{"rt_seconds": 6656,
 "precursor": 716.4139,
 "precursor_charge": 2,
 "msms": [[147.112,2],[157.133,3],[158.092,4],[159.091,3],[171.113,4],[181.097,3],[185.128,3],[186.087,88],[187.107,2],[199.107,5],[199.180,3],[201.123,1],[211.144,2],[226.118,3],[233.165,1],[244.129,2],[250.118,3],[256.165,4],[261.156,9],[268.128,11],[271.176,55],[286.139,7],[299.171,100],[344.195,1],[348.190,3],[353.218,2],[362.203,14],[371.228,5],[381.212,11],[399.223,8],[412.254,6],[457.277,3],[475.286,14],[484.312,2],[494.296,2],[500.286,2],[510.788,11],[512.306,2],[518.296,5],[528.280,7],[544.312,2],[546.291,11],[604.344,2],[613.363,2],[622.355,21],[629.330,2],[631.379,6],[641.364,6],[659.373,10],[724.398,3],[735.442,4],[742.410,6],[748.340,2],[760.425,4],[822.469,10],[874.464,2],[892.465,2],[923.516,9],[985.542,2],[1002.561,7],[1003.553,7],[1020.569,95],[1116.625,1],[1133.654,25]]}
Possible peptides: {"[Carbamyl]-AAILPTSIFLTNK": "85%", "none of these": "15%"}
Modifications: carbamylation on the N-terminus | Calculated monoisotopic mass: 1430.8133 Da | Precursor mass error: -0.0 ppm | Explained intensity: 85% | Cleavages seen: 11 of 12 | Measured neutral mass: 1430.813 Da | Order taken from the database: A1-A2
Peak identities:
mz,ion
147.112,y_1
157.133,internal AI-CO
158.092,a_2
171.113,internal PT-CO
181.097,internal PT-H2O
185.128,internal AI
186.087,b_2
199.107,internal PT
201.123,internal SI
211.144,internal LP
244.129,y_2-NH3
261.156,y_2
268.128,internal PTS-H2O
271.176,a_3
286.139,internal PTS
299.171,b_3
344.195,y_3-H2O
348.190,internal SIF
362.203,y_3
399.223,internal LPTS
412.254,b_4
457.277,y_4-H2O
475.286,y_4
510.788,y_9²⁺
546.291,internal PTSIF
604.344,y_5-H2O
622.355,y_5
659.373,internal PTSIFL
735.442,y_6
822.469,y_7
923.516,y_8
1002.561,y_9-H2O
1003.553,y_9-NH3
1020.569,y_9
1116.625,y_10-NH3
1133.654,y_10

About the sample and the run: Source species: Rattus norvegicus. Protease used: trypsin. Which instrument and fragmentation? Q Exactive and HCD.